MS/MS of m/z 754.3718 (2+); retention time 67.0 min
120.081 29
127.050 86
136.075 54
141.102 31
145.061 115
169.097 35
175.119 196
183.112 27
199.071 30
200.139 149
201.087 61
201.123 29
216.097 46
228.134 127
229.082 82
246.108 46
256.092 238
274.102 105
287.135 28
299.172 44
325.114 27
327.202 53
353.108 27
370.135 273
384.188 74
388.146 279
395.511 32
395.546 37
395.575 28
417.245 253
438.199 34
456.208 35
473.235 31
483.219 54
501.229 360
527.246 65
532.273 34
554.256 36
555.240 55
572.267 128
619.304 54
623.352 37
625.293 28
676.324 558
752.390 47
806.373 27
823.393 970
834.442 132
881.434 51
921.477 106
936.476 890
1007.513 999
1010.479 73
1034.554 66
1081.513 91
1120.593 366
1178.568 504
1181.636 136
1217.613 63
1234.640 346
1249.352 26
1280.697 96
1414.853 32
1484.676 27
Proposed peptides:
1) [Carbamidomethyl]-DTNLALFGSDIER (50%)
2) D[Carbamidomethyl]TNLALFGSDIER (10%)
Precursor neutral mass: 1506.729 Da
Assigned peaks under the best match:
175.12: y1
417.25: y3
532.27: y4
619.30: y5
676.32: y6
823.39: y7
936.48: y8
1007.51: y9
1120.59: y10
1234.64: y11
274.10: b2
388.15: b3
501.23: b4
572.27: b5
287.14: y2-NH3
806.37: y7-NH3
1217.61: y11-NH3
256.09: b2-H2O
370.14: b3-H2O
483.22: b4-H2O
554.26: b5-H2O
555.24: b5-NH3
145.06: a1
246.11: a2
473.24: a4
200.14: internal-NL-CO
216.10: internal-TN
228.13: internal-NL
299.17: internal-NLA
120.08: F immonium

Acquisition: organism=Schistosoma mansoni. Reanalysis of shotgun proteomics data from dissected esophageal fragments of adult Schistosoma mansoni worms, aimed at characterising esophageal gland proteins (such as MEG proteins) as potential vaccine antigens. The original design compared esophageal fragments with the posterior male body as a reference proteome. Experimental condition: material: esophageal fragment of adult worm; time: adult, 45 days after mouse infection. The protein sample was treated with trypsin for digestion. Instrument | Q Exactive HF.